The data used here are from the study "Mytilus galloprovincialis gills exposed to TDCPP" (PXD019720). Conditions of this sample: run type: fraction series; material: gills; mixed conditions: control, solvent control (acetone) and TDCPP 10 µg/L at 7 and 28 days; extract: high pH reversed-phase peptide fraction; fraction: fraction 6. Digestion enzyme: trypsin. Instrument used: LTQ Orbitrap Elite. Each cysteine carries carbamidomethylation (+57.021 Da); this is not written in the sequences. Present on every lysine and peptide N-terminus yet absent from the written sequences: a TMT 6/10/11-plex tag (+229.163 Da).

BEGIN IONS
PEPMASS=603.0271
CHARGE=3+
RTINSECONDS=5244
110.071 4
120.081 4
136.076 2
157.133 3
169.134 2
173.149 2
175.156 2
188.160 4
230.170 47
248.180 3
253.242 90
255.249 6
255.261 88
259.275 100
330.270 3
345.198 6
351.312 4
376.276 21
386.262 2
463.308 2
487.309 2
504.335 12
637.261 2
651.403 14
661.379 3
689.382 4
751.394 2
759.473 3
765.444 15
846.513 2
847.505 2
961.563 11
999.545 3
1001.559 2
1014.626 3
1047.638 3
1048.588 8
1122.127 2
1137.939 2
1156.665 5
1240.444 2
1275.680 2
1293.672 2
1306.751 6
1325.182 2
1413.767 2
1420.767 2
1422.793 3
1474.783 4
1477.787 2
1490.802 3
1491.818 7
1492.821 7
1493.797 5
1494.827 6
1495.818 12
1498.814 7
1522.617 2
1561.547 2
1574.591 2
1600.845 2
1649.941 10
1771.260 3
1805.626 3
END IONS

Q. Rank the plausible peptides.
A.
#1 DGKSPVNFQK: confident, 99%

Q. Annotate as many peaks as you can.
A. 120.081 imm F, 230.170 cleaved tag, 345.198 b1, 376.276 y1, 487.309 y2-NH3, 504.335 y2, 651.403 y3, 759.473 b3, 765.444 y4, 846.513 b4, 961.563 y6, 1048.588 y7, 1156.665 b7, 1413.767 b9-H2O

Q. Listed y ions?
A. y1, y2, y3, y4, y6 and y7.

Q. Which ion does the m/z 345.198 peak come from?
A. m/z 345.198 is due to b1, that is, the first residue (D), charge 1+.

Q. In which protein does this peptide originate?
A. Transgelin-like protein-6 (A0A0K0YB42), residues 80 to 89; number of other genes with the same peptide: 2.